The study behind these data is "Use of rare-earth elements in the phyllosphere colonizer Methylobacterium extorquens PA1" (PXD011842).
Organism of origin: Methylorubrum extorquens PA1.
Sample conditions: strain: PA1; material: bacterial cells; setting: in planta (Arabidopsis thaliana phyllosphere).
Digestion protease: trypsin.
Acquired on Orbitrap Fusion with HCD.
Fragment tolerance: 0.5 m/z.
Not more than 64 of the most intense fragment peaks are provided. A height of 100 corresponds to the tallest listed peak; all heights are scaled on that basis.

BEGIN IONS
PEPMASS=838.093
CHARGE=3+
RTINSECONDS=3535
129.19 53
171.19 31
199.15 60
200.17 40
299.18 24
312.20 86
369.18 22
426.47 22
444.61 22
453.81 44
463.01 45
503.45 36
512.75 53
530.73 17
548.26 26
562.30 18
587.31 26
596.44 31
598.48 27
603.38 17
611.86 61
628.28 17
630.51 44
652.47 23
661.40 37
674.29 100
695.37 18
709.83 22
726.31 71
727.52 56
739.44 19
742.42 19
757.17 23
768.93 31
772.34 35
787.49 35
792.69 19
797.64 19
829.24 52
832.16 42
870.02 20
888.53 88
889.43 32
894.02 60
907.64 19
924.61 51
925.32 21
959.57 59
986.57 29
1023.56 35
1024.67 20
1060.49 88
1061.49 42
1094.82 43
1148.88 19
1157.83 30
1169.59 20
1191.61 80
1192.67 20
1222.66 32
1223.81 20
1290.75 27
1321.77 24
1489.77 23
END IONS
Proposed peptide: VVVKDGQPTVAQVMTATLSC(cam)DHR
How sure: 99%
Also possible: none
Modified residues: carbamidomethylation on C20 | Calculated monoisotopic mass: 2511.2574 Da | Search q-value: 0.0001 | Neutral mass: 2511.257 Da
Peak labels: a_2+ at 171.19, b_2+ at 199.15, y_2+ at 312.20, b_4+ at 426.47, b_9++ at 463.01, y_9++ or y_14+++ at 530.73, b_11++ at 548.26, y_4+ at 587.31, y_16+++ or y_10++ at 596.44, b_6+ at 598.48, b_12++ at 611.86, b_13++ at 661.40, y_5+ at 674.29, y_12++ at 709.83, y_20+++ at 739.44, y_21+++ at 772.34, y_6+ at 787.49, parent-H2O+++ at 832.16, y_7+ at 888.53, y_7+ M+1 at 889.43, y_16++ at 894.02, b_9-NH3+ at 907.64, b_9+ at 924.61, y_8+ at 959.57, y_18++ at 986.57, b_10+ at 1023.56, b_10+ M+1 at 1024.67, y_9+ at 1060.49, y_9+ M+1 at 1061.49, b_11+ at 1094.82, y_21++ at 1157.83, b_22++ at 1169.59, y_10+ at 1191.61, y_10+ M+1 at 1192.67, b_12+ at 1222.66, b_12+ M+1 at 1223.81, y_11+ at 1290.75, b_13+ at 1321.77, y_13+ at 1489.77